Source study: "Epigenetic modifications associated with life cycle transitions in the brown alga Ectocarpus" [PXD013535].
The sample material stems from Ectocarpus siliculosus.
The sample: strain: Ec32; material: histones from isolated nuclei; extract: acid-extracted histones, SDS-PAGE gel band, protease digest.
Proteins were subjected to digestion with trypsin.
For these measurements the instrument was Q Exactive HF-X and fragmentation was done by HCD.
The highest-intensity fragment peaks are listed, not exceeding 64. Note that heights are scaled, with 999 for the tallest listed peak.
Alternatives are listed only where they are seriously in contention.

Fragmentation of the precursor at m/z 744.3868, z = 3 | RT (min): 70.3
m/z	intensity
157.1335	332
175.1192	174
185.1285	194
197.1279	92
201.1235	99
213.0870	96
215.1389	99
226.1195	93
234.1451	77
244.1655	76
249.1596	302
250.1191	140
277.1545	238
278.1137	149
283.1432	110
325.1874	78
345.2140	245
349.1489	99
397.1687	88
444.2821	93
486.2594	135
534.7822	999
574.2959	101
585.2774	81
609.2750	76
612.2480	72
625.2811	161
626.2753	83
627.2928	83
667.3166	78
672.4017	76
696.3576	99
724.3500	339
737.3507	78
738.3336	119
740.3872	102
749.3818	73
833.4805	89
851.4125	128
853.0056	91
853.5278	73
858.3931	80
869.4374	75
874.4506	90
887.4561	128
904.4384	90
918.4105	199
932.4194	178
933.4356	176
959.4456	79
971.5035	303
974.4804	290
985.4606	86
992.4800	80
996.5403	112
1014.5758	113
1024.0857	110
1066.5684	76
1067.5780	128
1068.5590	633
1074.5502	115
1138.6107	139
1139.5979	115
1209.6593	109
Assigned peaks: a2 at 249.1596, b2 at 277.1545, y3 at 345.2140, y4 at 444.2821, y9^2 at 486.2594, y10^2 at 534.7822, int(PPSDVE) at 625.2811, y6 at 672.4017, b7 at 749.3818, y8 at 874.4506, y9 at 971.5035, b9-NH3 at 974.4804, y10 at 1068.5590, b10-H2O at 1074.5502, y11 at 1139.5979
Suggested sequence: LYLGTNSLETAPPSDVEVPTK
Confidence: good
Also possible: none found
Modifications: none
Molecular formula: C99H159N23O35
Precursor error: +0.8 ppm
Explained intensity: 41%
Backbone bonds with an ion: 9 of 20
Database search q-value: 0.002